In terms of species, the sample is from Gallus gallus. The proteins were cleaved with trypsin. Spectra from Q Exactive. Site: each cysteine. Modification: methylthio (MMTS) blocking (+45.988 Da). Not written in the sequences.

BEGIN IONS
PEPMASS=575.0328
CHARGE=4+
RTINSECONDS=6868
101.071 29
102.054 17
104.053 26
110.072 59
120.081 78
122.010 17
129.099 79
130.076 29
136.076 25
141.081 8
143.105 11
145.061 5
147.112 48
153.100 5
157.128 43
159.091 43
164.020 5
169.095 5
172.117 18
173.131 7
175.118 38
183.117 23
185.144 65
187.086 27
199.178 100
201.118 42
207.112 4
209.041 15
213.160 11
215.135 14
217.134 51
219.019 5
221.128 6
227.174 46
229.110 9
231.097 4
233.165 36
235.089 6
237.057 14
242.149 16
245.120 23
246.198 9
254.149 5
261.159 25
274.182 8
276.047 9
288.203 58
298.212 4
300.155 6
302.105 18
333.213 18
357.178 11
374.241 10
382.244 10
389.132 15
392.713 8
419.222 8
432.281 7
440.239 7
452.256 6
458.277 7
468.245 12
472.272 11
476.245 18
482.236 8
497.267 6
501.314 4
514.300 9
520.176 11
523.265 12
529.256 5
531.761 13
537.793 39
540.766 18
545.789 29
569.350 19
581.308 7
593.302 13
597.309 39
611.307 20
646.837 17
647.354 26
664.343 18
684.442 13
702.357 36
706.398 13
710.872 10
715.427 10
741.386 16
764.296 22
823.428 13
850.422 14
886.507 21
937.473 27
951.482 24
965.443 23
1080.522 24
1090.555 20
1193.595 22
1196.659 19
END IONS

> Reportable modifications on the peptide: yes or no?
No modification to report.

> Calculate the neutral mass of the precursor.
By the relation M = (m/z − 1.00728) × 4, M is 2296.102 Da.

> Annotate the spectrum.
147.112: y1+ +K; 333.213: y3+ +SV; 432.281: y4+ +V; 706.398: y6+ +HH; 419.222: y7++ +M; 951.482: y8+ +N; 476.245: y8++; 1080.522: y9+ +E; 540.766: y9++; 1193.595: y10+ +I; 597.309: y10++; 646.837: y11++ +V; 710.872: y12++ +Q; 593.302: y15+++ +EDI; 227.174: b2+ +LI; 764.296: b7+; 531.761: y9-H2O++; 702.357: y12-NH3++; 199.178: a2+; 357.178: int(DIQ); 389.132: int(SGED); 101.071: immonium Q; 102.054: immonium E; 104.053: immonium M; 110.072: immonium H

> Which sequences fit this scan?
#1 LICSGEDIQVIENMHHVSVK (99%)

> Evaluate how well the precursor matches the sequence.
With a calculated m/z of 575.0326, the error comes to +0.3 ppm.

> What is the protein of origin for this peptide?
RNA helicase (IFIH1, A0A1D5P5I0), residues 988 to 1007; the same sequence is also encoded elsewhere (other genes: 2).